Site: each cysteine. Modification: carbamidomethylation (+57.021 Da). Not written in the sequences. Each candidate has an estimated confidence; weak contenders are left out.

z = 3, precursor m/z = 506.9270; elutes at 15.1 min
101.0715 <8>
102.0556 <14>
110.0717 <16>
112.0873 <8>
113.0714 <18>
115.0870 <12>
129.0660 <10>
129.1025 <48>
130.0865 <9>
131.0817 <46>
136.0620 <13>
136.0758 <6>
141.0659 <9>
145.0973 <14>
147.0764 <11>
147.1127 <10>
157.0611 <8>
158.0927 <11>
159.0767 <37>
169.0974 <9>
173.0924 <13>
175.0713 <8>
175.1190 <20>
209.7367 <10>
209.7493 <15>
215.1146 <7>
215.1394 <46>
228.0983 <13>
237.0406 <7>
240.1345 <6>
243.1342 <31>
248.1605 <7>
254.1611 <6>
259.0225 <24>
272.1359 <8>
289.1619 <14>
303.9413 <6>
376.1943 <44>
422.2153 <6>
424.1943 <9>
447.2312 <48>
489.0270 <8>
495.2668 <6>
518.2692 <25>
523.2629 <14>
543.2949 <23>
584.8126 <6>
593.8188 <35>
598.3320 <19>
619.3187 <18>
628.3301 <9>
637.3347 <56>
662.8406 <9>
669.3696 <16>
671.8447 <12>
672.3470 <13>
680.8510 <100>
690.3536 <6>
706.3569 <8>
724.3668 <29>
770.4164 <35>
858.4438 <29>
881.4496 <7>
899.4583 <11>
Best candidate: ASSSTARPAATAASGGR (99%)
PTMs: none
Formula: C59H103N23O24
Theoretical neutral mass: 1517.7546 Da
Error: +3.0 ppm
Cleavages seen: 13 of 16
Measured neutral mass: 1517.759 Da
Order taken from the database: A6-R7, P8-A9
Peak labels:
680.8510: y_15++
637.3347: y_14++
447.2312: y_5
131.0817: a_2
376.1943: y_4
159.0767: b_2
593.8188: y_13++
724.3668: y_16++
858.4438: y_10
518.2692: y_6
543.2949: y_12++
175.1190: y_1
619.3187: y_7
145.0973: int TA-CO
289.1619: y_3
228.0983: b_3-H2O
173.0924: int TA
672.3470: y_8-H2O
671.8447: y_15-H2O++
158.0927: y_1-NH3
147.0764: int SS-CO
628.3301: y_14-H2O++
141.0659: b_2-H2O
169.0974: int PA
112.0873: imm R-NH3
157.0611: int SS-H2O
272.1359: y_3-NH3
175.0713: int SS
215.1146: y_2-NH3
690.3536: y_8
240.1345: int PAA
584.8126: y_13-H2O++
254.1611: int RP

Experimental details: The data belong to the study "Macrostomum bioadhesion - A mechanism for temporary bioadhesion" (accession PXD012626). Derived from Macrostomum lignano. The study identifies the proteins behind temporary adhesion in the flatworm Macrostomum lignano. Adhesive footprints from intact and tail-amputated worms, deglycosylated tail tissue, and lectin PNA pull-downs with blocked-lectin controls were analysed by LC-MS/MS after digestion with different proteases. Proteolysis: trypsin. Acquired on Q Exactive with HCD.